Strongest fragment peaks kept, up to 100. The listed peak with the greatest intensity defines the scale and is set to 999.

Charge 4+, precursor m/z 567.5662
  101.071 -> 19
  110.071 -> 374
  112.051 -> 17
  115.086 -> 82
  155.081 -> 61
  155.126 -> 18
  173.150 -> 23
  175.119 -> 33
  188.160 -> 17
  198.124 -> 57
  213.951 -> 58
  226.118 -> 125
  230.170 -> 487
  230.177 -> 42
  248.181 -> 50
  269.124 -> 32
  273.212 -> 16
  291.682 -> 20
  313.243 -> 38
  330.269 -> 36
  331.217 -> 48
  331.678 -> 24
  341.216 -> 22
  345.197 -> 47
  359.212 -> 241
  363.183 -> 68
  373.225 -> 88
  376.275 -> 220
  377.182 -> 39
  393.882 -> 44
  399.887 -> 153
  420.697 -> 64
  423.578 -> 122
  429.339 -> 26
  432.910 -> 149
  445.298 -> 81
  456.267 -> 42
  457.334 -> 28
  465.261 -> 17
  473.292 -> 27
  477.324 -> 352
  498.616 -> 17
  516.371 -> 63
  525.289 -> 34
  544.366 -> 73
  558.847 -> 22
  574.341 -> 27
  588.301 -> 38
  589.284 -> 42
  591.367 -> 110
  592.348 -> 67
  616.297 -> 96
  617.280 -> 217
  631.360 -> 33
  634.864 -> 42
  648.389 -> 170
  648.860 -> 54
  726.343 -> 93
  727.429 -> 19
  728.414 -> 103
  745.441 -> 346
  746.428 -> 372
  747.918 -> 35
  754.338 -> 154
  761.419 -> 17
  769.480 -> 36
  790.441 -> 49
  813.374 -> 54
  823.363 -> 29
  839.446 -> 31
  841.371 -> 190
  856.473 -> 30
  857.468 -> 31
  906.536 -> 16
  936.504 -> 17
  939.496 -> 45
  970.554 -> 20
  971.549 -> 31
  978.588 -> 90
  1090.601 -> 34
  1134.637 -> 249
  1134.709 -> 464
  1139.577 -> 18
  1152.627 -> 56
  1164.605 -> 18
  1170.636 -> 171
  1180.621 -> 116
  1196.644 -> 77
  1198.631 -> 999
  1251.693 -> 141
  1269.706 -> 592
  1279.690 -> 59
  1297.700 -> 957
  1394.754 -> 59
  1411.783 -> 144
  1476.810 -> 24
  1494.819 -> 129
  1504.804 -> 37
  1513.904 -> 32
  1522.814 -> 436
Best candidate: unidentified

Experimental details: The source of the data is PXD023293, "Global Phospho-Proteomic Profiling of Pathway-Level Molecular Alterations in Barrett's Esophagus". The sample comes from Homo sapiens. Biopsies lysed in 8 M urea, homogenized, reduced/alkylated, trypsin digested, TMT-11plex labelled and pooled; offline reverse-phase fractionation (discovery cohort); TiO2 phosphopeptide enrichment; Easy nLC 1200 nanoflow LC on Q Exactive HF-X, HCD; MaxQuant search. Conditions of this sample: material: esophageal biopsy; multiplexed: Barrett's esophagus, paired adjacent normal and non-Barrett's control biopsies. Peptides were produced with trypsin as the protease. The data come from Q Exactive HF-X. Charge deconvolution was applied to those fragments whose charge was readable.